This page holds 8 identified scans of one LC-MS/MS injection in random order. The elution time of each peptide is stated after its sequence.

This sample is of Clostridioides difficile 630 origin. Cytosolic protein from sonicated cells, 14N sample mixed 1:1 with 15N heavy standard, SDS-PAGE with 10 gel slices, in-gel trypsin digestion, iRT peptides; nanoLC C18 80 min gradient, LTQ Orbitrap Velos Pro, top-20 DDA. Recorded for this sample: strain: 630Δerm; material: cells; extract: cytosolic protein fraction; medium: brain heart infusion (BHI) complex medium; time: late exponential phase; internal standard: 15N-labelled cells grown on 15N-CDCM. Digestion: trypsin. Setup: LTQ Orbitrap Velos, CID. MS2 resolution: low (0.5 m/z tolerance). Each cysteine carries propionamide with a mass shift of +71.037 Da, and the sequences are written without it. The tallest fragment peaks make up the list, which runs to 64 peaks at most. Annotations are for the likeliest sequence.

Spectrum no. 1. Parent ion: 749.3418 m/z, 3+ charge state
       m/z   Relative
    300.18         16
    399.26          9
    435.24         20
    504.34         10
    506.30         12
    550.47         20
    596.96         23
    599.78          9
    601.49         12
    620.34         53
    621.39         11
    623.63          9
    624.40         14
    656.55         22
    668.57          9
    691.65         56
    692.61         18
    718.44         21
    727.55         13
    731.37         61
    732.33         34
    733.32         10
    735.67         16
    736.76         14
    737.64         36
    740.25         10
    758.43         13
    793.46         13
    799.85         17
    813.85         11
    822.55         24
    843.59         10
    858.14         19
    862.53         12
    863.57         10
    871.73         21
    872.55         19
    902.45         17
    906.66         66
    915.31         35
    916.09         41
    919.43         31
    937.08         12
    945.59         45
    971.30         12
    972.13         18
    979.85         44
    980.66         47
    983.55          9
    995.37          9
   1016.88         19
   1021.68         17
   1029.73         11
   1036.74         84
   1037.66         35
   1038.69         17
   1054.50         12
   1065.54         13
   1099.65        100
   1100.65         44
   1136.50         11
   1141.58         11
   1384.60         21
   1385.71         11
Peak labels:
y3: 435.24
y4: 506.30
y5: 620.34
y7: 862.53
y8: 919.43
y11++: 596.96
y13++: 718.44
y14++: 799.85
y15++: 843.59
y17++: 945.59
y18++: 995.37
b5: 504.34
b10: 1054.50
b11: 1141.58
b12++: 599.78
b14: 1384.60
b16++: 813.85
b18++: 906.66
b19++: 972.13
b20++: 1036.74
y8-NH3: 902.45
b8-H2O: 793.46
y5 isotope: 621.39
b14 isotope: 1385.71
ID: VASVFGSYGWSGEGIENAMER
Assignment confidence: 0.99
Recorded at 75.0 min

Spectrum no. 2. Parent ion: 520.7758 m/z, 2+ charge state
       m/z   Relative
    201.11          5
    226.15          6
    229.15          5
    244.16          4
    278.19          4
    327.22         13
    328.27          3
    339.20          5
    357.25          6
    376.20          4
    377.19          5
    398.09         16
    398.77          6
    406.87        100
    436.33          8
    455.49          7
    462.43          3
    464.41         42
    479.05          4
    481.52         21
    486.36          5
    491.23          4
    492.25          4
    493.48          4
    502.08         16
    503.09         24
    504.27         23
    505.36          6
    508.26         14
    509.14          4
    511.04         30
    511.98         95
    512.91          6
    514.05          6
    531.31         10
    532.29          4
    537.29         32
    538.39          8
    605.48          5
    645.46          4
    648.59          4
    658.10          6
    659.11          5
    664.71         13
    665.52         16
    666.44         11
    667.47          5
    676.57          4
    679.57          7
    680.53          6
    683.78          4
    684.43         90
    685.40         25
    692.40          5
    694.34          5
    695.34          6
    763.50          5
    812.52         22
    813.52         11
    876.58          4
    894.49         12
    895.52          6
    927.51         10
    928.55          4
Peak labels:
y2: 278.19
y4: 436.33
y5: 537.29
y6: 684.43
y7: 812.52
y7++: 406.87
y8: 927.51
y8++: 464.41
b2: 229.15
b3: 357.25
b5: 605.48
b6: 692.40
b7: 763.50
b8: 894.49
b3-H2O: 339.20
b4-H2O: 486.36
a2: 201.11
p-H2O++: 511.98
y5 isotope: 538.39
y6 isotope: 685.40
y7 isotope: 813.52
b8 isotope: 895.52
y8 isotope: 928.55
ID: LDKFTSAMK
Assignment confidence: 0.99
Recorded at 58.3 min

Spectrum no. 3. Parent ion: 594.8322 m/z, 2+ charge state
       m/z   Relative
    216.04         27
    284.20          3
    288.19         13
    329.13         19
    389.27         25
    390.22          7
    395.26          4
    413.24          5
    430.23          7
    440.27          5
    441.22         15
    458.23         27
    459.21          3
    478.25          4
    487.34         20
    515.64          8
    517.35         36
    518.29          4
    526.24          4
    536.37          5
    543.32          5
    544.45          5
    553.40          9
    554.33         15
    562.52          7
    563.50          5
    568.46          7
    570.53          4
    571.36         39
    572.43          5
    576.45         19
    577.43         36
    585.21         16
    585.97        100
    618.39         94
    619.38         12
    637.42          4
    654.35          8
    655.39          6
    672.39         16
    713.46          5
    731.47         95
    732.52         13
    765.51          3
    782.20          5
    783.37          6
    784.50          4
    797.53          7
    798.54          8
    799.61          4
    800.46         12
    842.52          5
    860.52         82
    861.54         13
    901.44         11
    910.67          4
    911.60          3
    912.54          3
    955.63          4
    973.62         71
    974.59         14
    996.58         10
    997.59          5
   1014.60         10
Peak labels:
y2: 288.19
y3: 389.27
y4: 517.35
y5: 618.39
y6: 731.47
y7: 860.52
y8: 973.62
y8++: 487.34
y9++: 544.45
b2: 216.04
b3: 329.13
b4: 458.23
b5: 571.36
b6: 672.39
b7: 800.46
b8: 901.44
b9: 1014.60
y6-H2O: 713.46
y7-H2O: 842.52
y8-H2O: 955.63
b4-H2O: 440.27
b4-NH3: 441.22
b5-H2O: 553.40
b5-NH3: 554.33
b6-H2O: 654.35
b7-NH3: 783.37
b9-H2O: 996.58
a4: 430.23
a5: 543.32
p-H2O++: 585.97
y3 isotope: 390.22
b4 isotope: 459.21
y4 isotope: 518.29
b5 isotope: 572.43
y5 isotope: 619.38
y6 isotope: 732.52
y7 isotope: 861.54
y8 isotope: 974.59
ID: TNLELTQTIR
Assignment confidence: 0.99
Recorded at 45.2 min

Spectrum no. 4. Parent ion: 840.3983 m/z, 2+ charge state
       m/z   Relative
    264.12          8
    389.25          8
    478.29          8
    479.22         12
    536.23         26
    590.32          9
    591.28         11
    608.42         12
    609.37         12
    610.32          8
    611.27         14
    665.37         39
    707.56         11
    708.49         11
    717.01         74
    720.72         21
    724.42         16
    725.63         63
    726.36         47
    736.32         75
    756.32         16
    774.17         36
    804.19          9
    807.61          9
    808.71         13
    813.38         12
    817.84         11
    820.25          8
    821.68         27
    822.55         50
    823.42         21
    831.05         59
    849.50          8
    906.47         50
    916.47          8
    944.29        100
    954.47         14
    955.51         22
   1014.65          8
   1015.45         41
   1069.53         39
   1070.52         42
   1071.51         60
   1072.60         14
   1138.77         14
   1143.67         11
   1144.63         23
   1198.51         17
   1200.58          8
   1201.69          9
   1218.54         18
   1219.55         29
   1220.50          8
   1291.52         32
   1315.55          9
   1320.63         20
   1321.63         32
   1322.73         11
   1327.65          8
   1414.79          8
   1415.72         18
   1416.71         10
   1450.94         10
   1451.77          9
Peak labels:
y3: 389.25
y4: 536.23
y5: 665.37
y6: 736.32
y7: 849.50
y8: 906.47
y9: 1069.53
y10: 1198.51
y11: 1327.65
y12++: 720.72
b5: 611.27
b6: 774.17
b8: 944.29
b9: 1015.45
b10: 1144.63
b11: 1291.52
b6-H2O: 756.32
b7-H2O: 813.38
p-H2O++: 831.05
ID: (pyro)-QQIEEYGIAEFNQK
Assignment confidence: 0.99
Recorded at 66.3 min

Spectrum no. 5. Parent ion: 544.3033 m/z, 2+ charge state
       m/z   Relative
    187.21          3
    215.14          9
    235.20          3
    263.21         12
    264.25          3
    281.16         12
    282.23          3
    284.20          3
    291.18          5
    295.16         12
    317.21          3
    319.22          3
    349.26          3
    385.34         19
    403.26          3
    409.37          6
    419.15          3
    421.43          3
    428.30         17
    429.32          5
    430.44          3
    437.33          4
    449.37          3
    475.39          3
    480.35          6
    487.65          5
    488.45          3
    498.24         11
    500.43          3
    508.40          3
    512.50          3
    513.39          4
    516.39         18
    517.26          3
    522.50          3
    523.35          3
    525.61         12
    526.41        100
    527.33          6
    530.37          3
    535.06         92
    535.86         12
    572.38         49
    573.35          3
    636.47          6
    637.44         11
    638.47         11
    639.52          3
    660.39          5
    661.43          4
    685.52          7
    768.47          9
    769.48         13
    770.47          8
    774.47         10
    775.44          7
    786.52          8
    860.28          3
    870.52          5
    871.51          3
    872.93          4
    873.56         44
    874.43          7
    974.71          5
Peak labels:
y4: 475.39
y5: 572.38
y6: 685.52
y7: 786.52
y8: 873.56
y8++: 437.33
y9: 974.71
b2: 215.14
b4: 403.26
b5: 516.39
y7-H2O: 768.47
y7-NH3: 769.48
y8-H2O++: 428.30
b3-H2O: 284.20
b4-H2O: 385.34
a2: 187.21
p-H2O++: 535.06
b5 isotope: 517.26
y5 isotope: 573.35
y7-NH3 isotope: 770.47
y8 isotope: 874.43
ID: ITSTLPDVNK
Assignment confidence: 0.99
Recorded at 34.9 min

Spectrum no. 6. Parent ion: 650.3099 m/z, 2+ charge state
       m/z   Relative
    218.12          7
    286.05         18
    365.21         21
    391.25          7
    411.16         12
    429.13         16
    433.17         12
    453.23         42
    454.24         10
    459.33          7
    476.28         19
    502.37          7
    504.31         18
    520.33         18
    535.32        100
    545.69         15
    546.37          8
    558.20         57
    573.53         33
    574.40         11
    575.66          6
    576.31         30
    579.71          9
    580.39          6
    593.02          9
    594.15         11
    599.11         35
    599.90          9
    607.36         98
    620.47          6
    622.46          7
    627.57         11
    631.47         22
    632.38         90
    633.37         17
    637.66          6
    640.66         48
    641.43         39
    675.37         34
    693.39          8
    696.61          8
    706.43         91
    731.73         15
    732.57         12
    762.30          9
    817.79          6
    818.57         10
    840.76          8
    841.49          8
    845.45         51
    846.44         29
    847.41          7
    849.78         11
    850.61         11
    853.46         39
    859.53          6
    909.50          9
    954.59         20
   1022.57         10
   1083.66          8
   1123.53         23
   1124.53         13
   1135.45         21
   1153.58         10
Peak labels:
y3: 391.25
y4: 520.33
y5: 607.36
y6: 706.43
y7: 853.46
y8: 954.59
y9: 1083.66
b5: 594.15
b6: 693.39
b8: 909.50
b10: 1153.58
y4-H2O: 502.37
b4-H2O: 429.13
b5-H2O: 576.31
b6-H2O: 675.37
b7-H2O: 762.30
b10-H2O: 1135.45
ID: ESETFVSEMIK
Assignment confidence: 0.99
Recorded at 60.2 min

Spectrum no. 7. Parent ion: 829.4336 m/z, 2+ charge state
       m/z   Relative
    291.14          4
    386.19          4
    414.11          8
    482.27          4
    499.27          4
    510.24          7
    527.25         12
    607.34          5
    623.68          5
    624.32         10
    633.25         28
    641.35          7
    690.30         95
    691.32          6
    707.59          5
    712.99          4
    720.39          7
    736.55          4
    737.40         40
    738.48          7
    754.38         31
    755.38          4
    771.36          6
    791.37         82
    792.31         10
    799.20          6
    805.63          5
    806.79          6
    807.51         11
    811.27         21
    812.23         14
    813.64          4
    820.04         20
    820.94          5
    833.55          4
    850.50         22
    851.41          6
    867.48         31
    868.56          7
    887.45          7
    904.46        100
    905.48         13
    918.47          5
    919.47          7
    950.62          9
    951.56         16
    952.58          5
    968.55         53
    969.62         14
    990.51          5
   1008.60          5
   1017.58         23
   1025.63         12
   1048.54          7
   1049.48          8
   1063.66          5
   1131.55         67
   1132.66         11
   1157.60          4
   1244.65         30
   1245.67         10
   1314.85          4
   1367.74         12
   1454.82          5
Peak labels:
y3: 291.14
y6: 633.25
y7: 690.30
y8: 791.37
y9: 904.46
y10: 1017.58
y11: 1131.55
y12: 1244.65
b4: 414.11
b5: 527.25
b6: 641.35
b7: 754.38
b8: 867.48
b9: 968.55
b10: 1025.63
b13: 1367.74
y9-NH3: 887.45
b5-NH3: 510.24
b6-NH3: 624.32
b7-NH3: 737.40
b8-NH3: 850.50
b9-H2O: 950.62
b9-NH3: 951.56
b10-NH3: 1008.60
a4: 386.19
a5: 499.27
y7 isotope: 691.32
b7-NH3 isotope: 738.48
b7 isotope: 755.38
y8 isotope: 792.31
b8-NH3 isotope: 851.41
b8 isotope: 868.56
y9 isotope: 905.48
b9-NH3 isotope: 952.58
b9 isotope: 969.62
y11 isotope: 1132.66
y12 isotope: 1245.67
ID: GENIINIITGPNMSGK
Assignment confidence: 0.99
Recorded at 69.5 min

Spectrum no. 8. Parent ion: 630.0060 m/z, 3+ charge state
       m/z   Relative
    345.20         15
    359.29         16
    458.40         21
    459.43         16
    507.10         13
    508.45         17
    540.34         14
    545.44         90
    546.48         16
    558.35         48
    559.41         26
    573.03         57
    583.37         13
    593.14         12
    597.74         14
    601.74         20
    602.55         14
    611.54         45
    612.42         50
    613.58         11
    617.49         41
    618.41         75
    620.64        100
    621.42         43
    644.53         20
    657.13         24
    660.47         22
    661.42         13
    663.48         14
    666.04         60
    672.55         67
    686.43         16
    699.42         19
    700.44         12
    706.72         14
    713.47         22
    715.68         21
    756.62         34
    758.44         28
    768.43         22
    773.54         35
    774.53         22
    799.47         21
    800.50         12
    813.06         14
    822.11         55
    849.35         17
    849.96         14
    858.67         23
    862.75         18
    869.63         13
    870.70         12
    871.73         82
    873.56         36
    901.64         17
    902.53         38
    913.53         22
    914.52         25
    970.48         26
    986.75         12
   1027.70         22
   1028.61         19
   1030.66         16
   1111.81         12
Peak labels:
y3: 359.29
y4: 458.40
y5: 545.44
y6: 644.53
y7: 758.44
y8: 873.56
y9: 986.75
y12++: 666.04
y13++: 715.68
y16++: 858.67
b6: 558.35
b7: 686.43
b9: 902.53
b10++: 508.45
b13++: 672.55
b16++: 822.11
b17++: 871.73
b6-H2O: 540.34
b13-H2O++: 663.48
b15-H2O++: 756.62
b16-H2O++: 813.06
y5 isotope: 546.48
ID: TASQAVQTDLDNVSVLVK
Assignment confidence: 0.99
Recorded at 64.2 min